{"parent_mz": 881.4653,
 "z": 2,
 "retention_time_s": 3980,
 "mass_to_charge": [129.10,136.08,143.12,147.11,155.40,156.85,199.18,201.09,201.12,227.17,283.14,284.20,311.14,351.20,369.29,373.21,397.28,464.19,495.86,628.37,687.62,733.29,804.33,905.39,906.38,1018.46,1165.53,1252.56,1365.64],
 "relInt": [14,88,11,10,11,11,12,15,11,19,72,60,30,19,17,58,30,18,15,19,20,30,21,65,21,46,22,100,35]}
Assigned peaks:
m/z 464.19: y3
m/z 733.29: y6
m/z 804.33: y7
m/z 905.39: y8
m/z 1018.46: y9
m/z 1165.53: y10
m/z 1252.56: y11
m/z 1365.64: y12
m/z 227.17: b2
m/z 284.20: b3
m/z 397.28: b4
m/z 199.18: a2
m/z 369.29: a4
m/z 201.12: internal-IS
Putative IDs:
  LLGLISFLTAGPDEC(cam)R (almost certain, 99%)
Elemental formula: C78H128N20O24S
Mass error: +1.7 ppm
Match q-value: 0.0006
Source protein: Ribosome-binding ATPase YchF (ychF, E6MF12)
Location: 272-287
Order taken from the database: G11-D13, E14-R16

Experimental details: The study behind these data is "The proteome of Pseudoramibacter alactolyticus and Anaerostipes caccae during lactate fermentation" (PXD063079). Organisms in this study: Anaerostipes caccae and Pseudoramibacter alactolyticus. Sample conditions: material: cells; time: mid-exponential phase. The protease here was trypsin. Spectra were acquired by HCD fragmentation; the instrument was Q Exactive.